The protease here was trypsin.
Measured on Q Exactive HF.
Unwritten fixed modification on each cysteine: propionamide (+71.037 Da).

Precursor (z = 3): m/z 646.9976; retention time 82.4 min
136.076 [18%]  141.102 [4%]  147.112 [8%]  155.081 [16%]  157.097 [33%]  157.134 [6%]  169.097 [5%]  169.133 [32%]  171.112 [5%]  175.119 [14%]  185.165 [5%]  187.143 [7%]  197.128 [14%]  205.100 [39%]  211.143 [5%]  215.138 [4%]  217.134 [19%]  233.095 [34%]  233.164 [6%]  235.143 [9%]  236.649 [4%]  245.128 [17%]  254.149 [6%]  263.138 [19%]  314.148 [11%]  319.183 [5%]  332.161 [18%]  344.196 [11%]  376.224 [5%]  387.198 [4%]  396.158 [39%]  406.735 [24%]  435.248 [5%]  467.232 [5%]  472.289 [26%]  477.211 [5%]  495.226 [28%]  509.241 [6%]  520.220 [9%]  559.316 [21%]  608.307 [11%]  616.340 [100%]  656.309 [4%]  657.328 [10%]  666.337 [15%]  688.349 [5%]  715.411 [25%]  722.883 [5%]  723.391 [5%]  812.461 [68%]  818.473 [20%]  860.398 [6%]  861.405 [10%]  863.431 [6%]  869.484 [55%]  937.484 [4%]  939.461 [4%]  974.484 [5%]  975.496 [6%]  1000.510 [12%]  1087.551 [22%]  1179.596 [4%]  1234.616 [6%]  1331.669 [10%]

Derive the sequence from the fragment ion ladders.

Converting the precursor at m/z 646.9976 (3+) to neutral mass gives 1937.971 Da.

The y ions, taken from the C-terminus, build up from water plus a proton (19.018):
y1 175.119: +156.101 = R
y? 472.289: +297.170 = residues left unassigned
y? 559.316: +87.027 = S
y? 616.340: +57.024 = G
y? 715.411: +99.071 = V
y? 812.461: +97.050 = P
y? 869.484: +57.023 = G
y? 1000.510: +131.026 = M
y? 1087.551: +87.041 = S
y? 1234.616: +147.065 = F
y? 1331.669: +97.053 = P
Mass difference, last y ion to MH+: 607.31 = residues left unassigned

b ions in order from the N-terminus, measured from a proton (1.007):
b2 233.095: +232.088 = possibly M + T
b3 396.158: +163.063 = Y
b4 495.226: +99.068 = V
b5 608.307: +113.081 = L/I
b? 939.461: +331.154 = residues left unassigned

So far the sequence reads [gap 232.088]YVLPFSMGPVGS[gap 297.170]R, with masses in place of the unread parts. Any L could be I.

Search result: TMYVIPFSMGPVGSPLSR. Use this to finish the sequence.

232.088 Da is TM, whose residues add up to 232.088.
297.170 Da is PLS, whose residues add up to 297.169.
Its calculated mass is 1937.974 Da, and the precursor gives 1937.971.

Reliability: high, 99%
Ions assigned: 136.076 -> Y immonium, 155.081 -> internal-GP, 157.097 -> internal-VG, 169.133 -> internal-PV-CO, 175.119 -> y1, 197.128 -> internal-PV, 205.100 -> a2, 211.143 -> internal-IP, 233.095 -> b2, 235.143 -> internal-YV-CO, 236.649 -> y4++, 245.128 -> y2-NH3, 254.149 -> internal-GPV, 263.138 -> internal-YV, 314.148 -> internal-PFS-H2O, 332.161 -> internal-PFS, 376.224 -> internal-YVI, 396.158 -> b3, 406.735 -> y8++, 435.248 -> y9++, 467.232 -> a4, 472.289 -> y4, 477.211 -> b4-H2O, 495.226 -> b4, 520.220 -> internal-PFSMG, 559.316 -> y5, 608.307 -> b5, 616.340 -> y6, 657.328 -> y13-H2O++, 666.337 -> y13++, 715.411 -> y7, 722.883 -> y14++, 723.391 -> y14++ M+1, 812.461 -> y8, 869.484 -> y9, 939.461 -> b8, 1000.510 -> y10, 1087.551 -> y11, 1234.616 -> y12, 1331.669 -> y13